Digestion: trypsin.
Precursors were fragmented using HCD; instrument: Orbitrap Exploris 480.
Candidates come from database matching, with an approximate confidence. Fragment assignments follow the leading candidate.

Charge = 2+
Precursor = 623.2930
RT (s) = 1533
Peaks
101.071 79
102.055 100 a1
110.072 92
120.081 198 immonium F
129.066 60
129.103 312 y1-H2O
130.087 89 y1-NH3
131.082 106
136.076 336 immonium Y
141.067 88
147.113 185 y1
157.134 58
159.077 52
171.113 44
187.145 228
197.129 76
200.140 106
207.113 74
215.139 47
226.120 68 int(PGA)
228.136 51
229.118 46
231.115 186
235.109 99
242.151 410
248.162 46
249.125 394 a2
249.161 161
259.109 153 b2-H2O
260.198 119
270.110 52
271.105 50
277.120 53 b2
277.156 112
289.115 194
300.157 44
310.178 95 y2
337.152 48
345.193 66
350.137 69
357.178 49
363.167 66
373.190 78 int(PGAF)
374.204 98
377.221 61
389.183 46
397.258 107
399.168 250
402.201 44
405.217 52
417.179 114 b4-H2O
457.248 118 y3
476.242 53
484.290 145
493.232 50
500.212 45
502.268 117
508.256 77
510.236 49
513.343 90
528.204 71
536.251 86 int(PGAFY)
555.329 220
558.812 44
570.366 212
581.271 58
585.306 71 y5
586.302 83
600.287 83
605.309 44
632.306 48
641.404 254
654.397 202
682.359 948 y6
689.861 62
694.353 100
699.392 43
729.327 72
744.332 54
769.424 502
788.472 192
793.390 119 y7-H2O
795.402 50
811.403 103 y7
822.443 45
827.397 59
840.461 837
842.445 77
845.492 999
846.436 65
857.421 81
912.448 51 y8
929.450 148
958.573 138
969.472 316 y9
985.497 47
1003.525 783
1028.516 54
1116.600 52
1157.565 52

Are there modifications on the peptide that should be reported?
No reportable modification.

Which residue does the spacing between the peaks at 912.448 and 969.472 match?
Measured gap 57.024 versus residue mass 57.021: a match to glycine (G).

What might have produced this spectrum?
1. EFGTEPGAFYK (prob. 90%)
Likely interfering peptide: GAIYADVASHLK, 2+, precursor 622.84. Ions: b2 129.07, b3 242.15, y2 260.20, y3 397.26, b4 405.22, y4 484.29, y5 555.33, y6 654.40, y7 769.42, y8 840.46, y9 1003.53